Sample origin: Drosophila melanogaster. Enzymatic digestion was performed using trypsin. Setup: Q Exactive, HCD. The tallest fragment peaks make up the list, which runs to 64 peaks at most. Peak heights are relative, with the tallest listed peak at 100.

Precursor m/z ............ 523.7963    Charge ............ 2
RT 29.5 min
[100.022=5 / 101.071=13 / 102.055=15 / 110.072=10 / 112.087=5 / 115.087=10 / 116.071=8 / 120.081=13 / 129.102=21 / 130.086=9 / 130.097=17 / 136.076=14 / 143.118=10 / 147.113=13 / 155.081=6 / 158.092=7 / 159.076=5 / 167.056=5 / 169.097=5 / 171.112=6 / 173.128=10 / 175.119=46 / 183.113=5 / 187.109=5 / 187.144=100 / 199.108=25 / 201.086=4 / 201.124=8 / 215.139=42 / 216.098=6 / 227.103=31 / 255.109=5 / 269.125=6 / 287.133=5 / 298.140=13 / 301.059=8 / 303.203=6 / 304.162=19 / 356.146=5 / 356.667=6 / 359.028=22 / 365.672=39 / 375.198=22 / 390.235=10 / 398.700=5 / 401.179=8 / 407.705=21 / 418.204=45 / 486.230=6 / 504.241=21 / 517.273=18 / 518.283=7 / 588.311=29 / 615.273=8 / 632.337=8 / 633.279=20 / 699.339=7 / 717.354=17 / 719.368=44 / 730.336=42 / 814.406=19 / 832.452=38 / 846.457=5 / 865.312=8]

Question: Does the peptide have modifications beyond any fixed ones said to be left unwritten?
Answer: None to report.

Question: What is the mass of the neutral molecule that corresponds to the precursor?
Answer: By the relation M = (m/z − 1.00728) × 2, M is 1045.578 Da.

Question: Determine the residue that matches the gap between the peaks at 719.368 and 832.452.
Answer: Gap: 113.084 | Match: leucine or isoleucine (L/I) | Residue mass: 113.084

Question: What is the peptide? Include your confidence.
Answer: TLISNQSGVK
Estimated probability: 0.99

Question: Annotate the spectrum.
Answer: {"101.071": "Q immonium", "129.102": "y1-H2O", "130.086": "y1-NH3", "147.113": "y1", "187.144": "a2", "215.139": "b2", "303.203": "y3", "390.235": "y4", "632.337": "y6", "719.368": "y7", "832.452": "y8"}

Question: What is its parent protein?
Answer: Host cell factor (Hcf, Q9V4C8), residues 872 to 881.